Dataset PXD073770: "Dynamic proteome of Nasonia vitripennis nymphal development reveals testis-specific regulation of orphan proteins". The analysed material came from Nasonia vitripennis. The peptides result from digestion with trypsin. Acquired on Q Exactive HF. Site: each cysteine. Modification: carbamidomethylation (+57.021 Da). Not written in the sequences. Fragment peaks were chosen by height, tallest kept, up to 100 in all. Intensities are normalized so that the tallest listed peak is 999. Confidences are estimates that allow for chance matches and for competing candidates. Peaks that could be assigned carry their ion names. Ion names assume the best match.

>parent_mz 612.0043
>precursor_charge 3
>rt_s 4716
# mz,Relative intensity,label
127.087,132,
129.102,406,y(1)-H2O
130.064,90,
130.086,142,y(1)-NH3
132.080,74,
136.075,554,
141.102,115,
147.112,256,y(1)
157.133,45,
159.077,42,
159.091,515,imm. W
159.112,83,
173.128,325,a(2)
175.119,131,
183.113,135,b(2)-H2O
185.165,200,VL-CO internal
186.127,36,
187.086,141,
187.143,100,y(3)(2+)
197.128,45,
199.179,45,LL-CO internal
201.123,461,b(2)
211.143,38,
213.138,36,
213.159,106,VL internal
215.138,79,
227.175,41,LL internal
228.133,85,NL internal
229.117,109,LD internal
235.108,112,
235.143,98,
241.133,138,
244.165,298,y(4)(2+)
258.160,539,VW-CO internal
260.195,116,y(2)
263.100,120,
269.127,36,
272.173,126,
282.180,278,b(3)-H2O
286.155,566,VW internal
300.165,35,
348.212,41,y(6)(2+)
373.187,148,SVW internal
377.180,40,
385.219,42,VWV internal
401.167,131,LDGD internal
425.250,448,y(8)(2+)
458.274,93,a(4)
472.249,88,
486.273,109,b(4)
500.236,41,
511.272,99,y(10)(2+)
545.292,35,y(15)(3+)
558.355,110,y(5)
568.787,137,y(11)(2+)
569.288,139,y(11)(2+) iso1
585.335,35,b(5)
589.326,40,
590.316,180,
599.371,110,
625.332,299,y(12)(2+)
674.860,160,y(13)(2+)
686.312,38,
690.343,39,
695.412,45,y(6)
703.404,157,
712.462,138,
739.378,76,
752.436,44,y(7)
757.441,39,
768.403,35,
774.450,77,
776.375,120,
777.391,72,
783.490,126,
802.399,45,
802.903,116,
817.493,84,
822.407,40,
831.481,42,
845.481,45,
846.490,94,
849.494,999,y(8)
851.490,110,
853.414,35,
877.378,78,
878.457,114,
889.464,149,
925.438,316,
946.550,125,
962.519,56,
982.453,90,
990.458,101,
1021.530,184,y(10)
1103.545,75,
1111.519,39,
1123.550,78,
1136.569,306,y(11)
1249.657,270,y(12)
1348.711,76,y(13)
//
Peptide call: LSVWVLDGDPGHANLLK (probable, 90%)
Elemental formula: C84H132N22O24; Theoretical neutral mass: 1832.9785 Da; Cleavages seen: 13 of 16; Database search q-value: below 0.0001; Protein: Dynein light intermediate chain (100122511, A0A7M7G874); Neutral mass: 1832.991 Da; Order taken from the database: L1-S2, V3-W4, G8-D9
Likely interfering peptide: KLSTSGDSLYAILEIPK, charge 3, m/z 612.34; its peaks: y(5) 599.371, y(6) 712.462, b(8) 776.375, y(7) 783.490, b(9) 889.464, y(8) 946.550, b(11) 1123.550